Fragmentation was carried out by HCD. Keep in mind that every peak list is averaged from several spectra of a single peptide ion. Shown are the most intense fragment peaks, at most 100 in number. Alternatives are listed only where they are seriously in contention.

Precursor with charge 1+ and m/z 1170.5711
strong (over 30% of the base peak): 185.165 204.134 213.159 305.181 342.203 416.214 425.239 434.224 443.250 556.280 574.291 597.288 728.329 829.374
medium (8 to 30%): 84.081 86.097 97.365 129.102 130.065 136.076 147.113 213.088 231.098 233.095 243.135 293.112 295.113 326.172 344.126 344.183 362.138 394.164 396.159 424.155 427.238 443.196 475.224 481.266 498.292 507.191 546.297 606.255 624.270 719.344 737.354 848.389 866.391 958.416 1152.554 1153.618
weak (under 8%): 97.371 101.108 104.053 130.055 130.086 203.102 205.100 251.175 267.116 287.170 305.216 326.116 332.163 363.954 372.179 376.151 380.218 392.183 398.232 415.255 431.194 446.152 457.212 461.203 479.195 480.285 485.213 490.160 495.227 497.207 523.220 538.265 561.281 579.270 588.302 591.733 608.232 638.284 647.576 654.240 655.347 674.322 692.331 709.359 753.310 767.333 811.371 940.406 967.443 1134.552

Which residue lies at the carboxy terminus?
Lysine, symbol K.

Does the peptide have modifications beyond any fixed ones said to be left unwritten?
Modifications to report: none.

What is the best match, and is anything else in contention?
VIETMYETGK
Estimated confidence: 99%
Other contenders: none in contention

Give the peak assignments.
  84.081 imm. K-NH3
  86.097 imm. L/I
  101.108 imm. K
  104.053 imm. M
  129.102 y1-H2O
  136.076 imm. Y
  147.113 y1
  185.165 a2
  203.102 internal ET-CO
  204.134 y2
  205.100 internal TM-CO
  213.088 internal ET-H2O
  213.159 b2
  231.098 internal ET
  233.095 internal TM
  243.135 internal IE
  267.116 internal MY-CO
  287.170 y3-H2O
  293.112 internal YE
  295.113 internal MY
  305.181 y3
  326.172 internal IET-H2O
  342.203 b3
  344.126 internal ETM-H2O
  344.183 internal IET
  362.138 internal ETM
  376.151 internal YET-H2O
  394.164 internal YET
  396.159 internal TMY
  415.255 a4
  416.214 y4-H2O
  424.155 internal MYE
  434.224 y4
  443.250 b4
  475.224 internal IETM
  546.297 a5
  556.280 b5-H2O
  574.291 b5
  597.288 y5
  709.359 a6
  719.344 b6-H2O
  728.329 y6
  737.354 b6
  811.371 y7-H2O
  829.374 y7
  848.389 b7-H2O
  866.391 b7
  940.406 y8-H2O
  958.416 y8
  967.443 b8
  1152.554 p-H2O